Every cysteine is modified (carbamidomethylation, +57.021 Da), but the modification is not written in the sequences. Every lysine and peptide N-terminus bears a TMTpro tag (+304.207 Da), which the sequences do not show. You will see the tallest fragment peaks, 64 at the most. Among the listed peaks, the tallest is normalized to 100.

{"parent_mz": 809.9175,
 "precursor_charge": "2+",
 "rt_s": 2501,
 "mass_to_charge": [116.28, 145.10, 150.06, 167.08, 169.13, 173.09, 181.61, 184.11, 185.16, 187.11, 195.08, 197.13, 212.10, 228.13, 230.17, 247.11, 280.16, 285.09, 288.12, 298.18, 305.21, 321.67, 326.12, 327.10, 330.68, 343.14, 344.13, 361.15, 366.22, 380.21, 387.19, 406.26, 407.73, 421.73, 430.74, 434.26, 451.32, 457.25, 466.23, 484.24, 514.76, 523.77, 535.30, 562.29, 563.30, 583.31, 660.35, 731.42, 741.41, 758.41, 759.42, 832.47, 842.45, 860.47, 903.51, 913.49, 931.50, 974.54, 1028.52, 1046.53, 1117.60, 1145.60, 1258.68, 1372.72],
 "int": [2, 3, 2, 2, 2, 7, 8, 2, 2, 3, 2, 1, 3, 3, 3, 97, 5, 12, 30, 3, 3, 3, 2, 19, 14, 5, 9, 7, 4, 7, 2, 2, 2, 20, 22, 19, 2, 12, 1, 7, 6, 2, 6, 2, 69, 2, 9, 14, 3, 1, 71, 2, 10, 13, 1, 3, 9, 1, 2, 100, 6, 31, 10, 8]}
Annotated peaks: 150.06 is y1, 247.11 is y2, 361.15 is y3, 434.26 is b1, 563.30 is b2, 660.35 is b3, 759.42 is b4, 860.47 is b5, 931.50 is b6, 1046.53 is b7, 1145.60 is b8, 1258.68 is b9, 1372.72 is b10, 343.14 is y3-H2O, 344.13 is y3-NH3, 741.41 is b4-H2O, 842.45 is b5-H2O, 913.49 is b6-H2O, 1028.52 is b7-H2O, 406.26 is a1, 535.30 is a2, 731.42 is a4, 832.47 is a5, 903.51 is a6, 1117.60 is a8, 145.10 is int TA-CO, 169.13 is int PV-CO, 173.09 is int TA, 184.11 is int NP-CO, 197.13 is int PV, 212.10 is int NP, 228.13 is int IN, 280.16 is int PVT-H2O, 288.12 is int TAD, 298.18 is int PVT, 387.19 is int VTAD, 484.24 is int PVTAD, 583.31 is int PVTADV, 305.21 is tag ion
Proposed peptide: EEPVTADVINPM - 0.99
Chemical formula: C64[13C]7H116N14[15N]2O24S; Intensity explained: 79%; Backbone bonds with an ion: 11 of 11; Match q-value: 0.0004; Protein: U4/U6.U5 tri-snRNP-associated protein 1 (SART1, O43290); Residues: 148-159; Species: Homo sapiens; Measured neutral mass: 1617.820 Da; Specificity: one end was not made by the enzyme; Residues whose order the peaks leave open: none

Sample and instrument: This sample is of Homo sapiens origin. Digested with trypsin. Which instrument and fragmentation? Orbitrap Eclipse and HCD.